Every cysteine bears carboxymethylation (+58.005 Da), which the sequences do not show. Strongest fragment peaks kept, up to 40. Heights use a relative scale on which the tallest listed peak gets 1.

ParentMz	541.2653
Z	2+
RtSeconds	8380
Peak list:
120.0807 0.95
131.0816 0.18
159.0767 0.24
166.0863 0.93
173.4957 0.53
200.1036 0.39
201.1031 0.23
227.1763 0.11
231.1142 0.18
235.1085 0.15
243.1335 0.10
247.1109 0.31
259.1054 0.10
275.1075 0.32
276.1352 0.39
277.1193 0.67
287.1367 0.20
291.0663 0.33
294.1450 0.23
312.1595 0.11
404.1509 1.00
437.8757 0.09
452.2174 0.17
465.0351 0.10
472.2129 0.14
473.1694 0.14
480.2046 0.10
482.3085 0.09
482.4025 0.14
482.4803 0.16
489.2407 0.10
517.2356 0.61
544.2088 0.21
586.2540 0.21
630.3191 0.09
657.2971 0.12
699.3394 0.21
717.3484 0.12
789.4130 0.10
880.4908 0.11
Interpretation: LCELLSAQF [very strong]
Backbone bonds with an ion: 7 of 8; Organism: Homo sapiens; Measured neutral mass: 1080.516 Da; Residues whose order the peaks leave open: L1-C2
Explained peaks: [(120.0807, "immonium F"), (131.0816, "SA-28 internal"), (159.0767, "SA internal"), (166.0863, "y(1)"), (200.1036, "AQ internal"), (227.1763, "LL internal"), (243.1335, "EL internal"), (247.1109, "a(2)"), (275.1075, "b(2)"), (276.1352, "y(2)-18"), (277.1193, "y(2)-17"), (287.1367, "SAQ internal"), (291.0663, "CE internal"), (294.1450, "y(2)"), (404.1509, "b(3)"), (452.2174, "y(4)"), (489.2407, "a(4)"), (517.2356, "b(4)"), (630.3191, "b(5)"), (699.3394, "b(6)-18"), (717.3484, "b(6)"), (789.4130, "y(7)-18")]

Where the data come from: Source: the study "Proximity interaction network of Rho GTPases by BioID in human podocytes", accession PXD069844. Sample species: Homo sapiens. The proteins underwent trypsin digestion. For these measurements the instrument was Orbitrap Fusion.